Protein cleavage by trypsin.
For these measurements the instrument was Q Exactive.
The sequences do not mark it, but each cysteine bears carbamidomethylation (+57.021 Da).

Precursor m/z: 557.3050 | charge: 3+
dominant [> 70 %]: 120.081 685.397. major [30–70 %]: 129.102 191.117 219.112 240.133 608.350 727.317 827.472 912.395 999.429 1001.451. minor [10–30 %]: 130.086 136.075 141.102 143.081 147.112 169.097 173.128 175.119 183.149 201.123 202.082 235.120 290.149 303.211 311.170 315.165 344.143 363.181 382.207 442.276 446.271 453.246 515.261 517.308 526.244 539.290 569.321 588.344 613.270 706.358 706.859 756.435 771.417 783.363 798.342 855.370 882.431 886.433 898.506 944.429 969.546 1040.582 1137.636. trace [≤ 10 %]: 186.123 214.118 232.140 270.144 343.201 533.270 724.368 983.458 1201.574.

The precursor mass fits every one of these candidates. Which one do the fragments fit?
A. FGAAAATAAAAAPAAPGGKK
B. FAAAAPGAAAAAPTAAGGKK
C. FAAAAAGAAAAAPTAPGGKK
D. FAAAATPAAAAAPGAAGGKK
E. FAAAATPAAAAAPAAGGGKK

Candidate E, FAAAATPAAAAAPAAGGGKK. Matched b and y ions: 1 for A, 3 for B, 3 for C, 14 for D and 16 for E.

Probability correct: 0.99
Peak assignments:
147.112: y1+ +K
446.271: y5+
517.308: y6+ +A
588.344: y7+ +A
685.397: y8+ +P
343.201: y8++
756.435: y9+ +A
827.472: y10+ +A
898.506: y11+ +A
969.546: y12+ +A
1040.582: y13+ +A
1137.636: y14+ +P
569.321: y14++
219.112: b2+ +FA
290.149: b3+ +A
533.270: b6+ +AAT
129.102: y1-H2O+
130.086: y1-NH3+
515.261: b6-H2O+
191.117: a2+
214.118: int. AAA
240.133: int. PAA
270.144: int. ATP
311.170: int. PAAA
315.165: int. AAAT
382.207: int. PAAAA
453.246: int. PAAAAA
120.081: immonium F